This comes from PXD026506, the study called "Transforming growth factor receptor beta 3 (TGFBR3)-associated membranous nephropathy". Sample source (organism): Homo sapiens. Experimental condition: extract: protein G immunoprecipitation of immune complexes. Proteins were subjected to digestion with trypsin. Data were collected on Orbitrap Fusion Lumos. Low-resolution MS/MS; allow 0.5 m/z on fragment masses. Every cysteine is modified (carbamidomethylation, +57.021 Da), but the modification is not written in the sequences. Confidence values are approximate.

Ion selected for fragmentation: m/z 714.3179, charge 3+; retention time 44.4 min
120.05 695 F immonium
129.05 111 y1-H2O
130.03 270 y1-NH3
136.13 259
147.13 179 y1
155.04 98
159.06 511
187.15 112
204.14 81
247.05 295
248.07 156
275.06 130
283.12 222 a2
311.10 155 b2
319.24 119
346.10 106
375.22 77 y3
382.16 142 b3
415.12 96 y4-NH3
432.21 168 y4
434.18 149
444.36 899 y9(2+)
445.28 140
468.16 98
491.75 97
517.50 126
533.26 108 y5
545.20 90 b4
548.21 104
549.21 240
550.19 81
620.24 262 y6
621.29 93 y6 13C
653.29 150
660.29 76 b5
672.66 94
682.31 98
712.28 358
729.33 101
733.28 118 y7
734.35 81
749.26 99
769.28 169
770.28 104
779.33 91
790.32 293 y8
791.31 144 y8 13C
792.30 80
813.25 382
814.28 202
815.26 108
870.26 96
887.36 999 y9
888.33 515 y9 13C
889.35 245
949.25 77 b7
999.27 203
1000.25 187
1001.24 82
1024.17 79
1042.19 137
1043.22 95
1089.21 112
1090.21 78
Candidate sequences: {"YFAYDCEASFPGISTGPMK": 0.99}
Modifications: only the fixed ones | Elemental formula: C97H137N21O30S2 | Monoisotopic mass: 2139.9282 Da | Mass error: +1.7 ppm | Intensity explained: 48% | Bond coverage: 13 of 18 | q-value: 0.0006 | Species: Homo sapiens